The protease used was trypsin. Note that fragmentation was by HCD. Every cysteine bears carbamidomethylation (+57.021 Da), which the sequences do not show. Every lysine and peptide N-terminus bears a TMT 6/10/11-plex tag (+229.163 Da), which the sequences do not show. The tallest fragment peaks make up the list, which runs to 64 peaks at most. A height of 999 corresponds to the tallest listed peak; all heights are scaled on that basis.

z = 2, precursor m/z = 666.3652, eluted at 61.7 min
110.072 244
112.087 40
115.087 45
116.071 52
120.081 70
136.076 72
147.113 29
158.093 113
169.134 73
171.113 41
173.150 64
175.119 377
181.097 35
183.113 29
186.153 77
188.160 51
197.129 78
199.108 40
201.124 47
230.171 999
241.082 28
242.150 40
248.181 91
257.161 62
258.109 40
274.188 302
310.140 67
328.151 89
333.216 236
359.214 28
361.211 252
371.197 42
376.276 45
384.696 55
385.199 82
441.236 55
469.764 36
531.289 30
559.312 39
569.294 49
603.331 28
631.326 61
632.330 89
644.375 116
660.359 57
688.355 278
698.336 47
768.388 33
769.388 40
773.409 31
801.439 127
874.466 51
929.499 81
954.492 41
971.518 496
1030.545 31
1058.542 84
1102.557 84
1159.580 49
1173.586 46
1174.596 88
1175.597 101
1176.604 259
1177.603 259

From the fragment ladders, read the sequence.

In neutral form, the 2+ precursor at m/z 666.3652 has a mass of 1330.716 Da.

Stepping through the y ions from the C-terminus, beginning from water plus a proton (19.018):
y1 175.119: +156.101 = R
y2 274.188: +99.069 = V
y4 531.289: +257.101 = possibly A + W, or C(+57.02) + P, or E + Q
y5 644.375: +113.086 = L/I
y6 773.409: +129.034 = E
y7 874.466: +101.057 = T
y8 971.518: +97.052 = P
Last y -> MH+ (whole peptide): 360.21 = M with the terminal +229.16

In the b series, reading runs from the N-terminus and begins at a proton (1.007):
b1 361.211: +360.204 = M with the terminal +229.16
b3 559.312: +198.101 = possibly P + T
b4 688.355: +129.043 = E
b5 801.439: +113.084 = L/I
b6 929.499: +128.060 = Q
b7 1058.542: +129.043 = E
From: last b ion; to: whole peptide (MH+ - H2O); difference: 255.17 = possibly R + V

So the match is MPTELQEVR, and its mass works out to 1330.712 Da. Telling L from I takes more than these masses.

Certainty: 99%
Peak labels:
112.087 imm. R-NH3
158.093 y1-NH3+
175.119 y1+
230.171 tag ion
257.161 y2-NH3+
274.188 y2+
310.140 internal PTE-H2O
328.151 internal PTE
333.216 a1+
361.211 b1+
441.236 internal PTEL
531.289 y4+
559.312 b3+
569.294 internal PTELQ
644.375 y5+
660.359 a4+
688.355 b4+
698.336 internal PTELQE
773.409 y6+
801.439 b5+
874.466 y7+
929.499 b6+
954.492 y8-NH3+
971.518 y8+
1030.545 a7+
1058.542 b7+